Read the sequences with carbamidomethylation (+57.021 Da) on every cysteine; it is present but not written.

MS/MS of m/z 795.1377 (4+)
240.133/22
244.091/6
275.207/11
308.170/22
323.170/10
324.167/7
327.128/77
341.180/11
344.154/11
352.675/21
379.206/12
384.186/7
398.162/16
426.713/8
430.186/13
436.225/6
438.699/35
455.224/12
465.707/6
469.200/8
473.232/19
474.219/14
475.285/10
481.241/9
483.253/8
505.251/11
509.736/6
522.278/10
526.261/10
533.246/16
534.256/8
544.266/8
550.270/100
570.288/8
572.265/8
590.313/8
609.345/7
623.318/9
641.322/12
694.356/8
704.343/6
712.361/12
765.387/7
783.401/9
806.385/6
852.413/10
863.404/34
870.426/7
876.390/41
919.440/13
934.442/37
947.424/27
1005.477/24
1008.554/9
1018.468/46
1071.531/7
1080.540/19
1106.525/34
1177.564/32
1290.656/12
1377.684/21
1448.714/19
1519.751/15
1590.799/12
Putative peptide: AHVAGNPGGDAAPAATGTAAAASLATAAGSEDAEKK (very strong, 99%)
Monoisotopic mass: 3176.5334 Da
Error: -3.7 ppm
Explained intensity: 78%
Taxon: Homo sapiens
Annotated peaks: int. AAP = 240.133 | int. GDA = 244.091 | y2 = 275.207 | b3 = 308.170 | b7++ = 324.167 | int. PGGD = 327.128 | int. PAAT = 341.180 | b8++ = 352.675 | b4 = 379.206 | int. PGGDA = 398.162 | b10-NH3++ = 430.186 | b5 = 436.225 | b10++ = 438.699 | b11-NH3++ = 465.707 | int. PGGDAA = 469.200 | b11++ = 474.219 | y4 = 475.285 | b12++ = 509.736 | a6 = 522.278 | b6-NH3 = 533.246 | b6 = 550.270 | y5 = 590.313 | b8 = 704.343 | y7 = 806.385 | y8 = 863.404 | b10 = 876.390 | y9 = 934.442 | b11 = 947.424 | y10 = 1005.477 | b12 = 1018.468 | y24-H2O++ = 1071.531 | y24++ = 1080.540 | y11 = 1106.525 | y12 = 1177.564 | y13 = 1290.656 | y14 = 1377.684 | y15 = 1448.714 | y16 = 1519.751 | y17 = 1590.799

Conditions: Species: Homo sapiens. The study searches for proteins that interact with the NADPH oxidase NOX4, which sits in the endoplasmic reticulum. HEK293 cells with and without stable NOX4 overexpression were SILAC-labelled, NOX4 was immunoprecipitated, and heavy and light precipitates were combined. Five experiments were run with forward and reverse label swaps, each gel lane cut into 8 slices. Experimental condition: strain: HEK293; material: NOX4 co-immunoprecipitate from cell lysate; treatment: bait: anti-NOX4 antibody; mixed: NOX4 overexpressing versus control HEK293 cells; fraction: gel slice 06. The spectra were recorded with HCD fragmentation.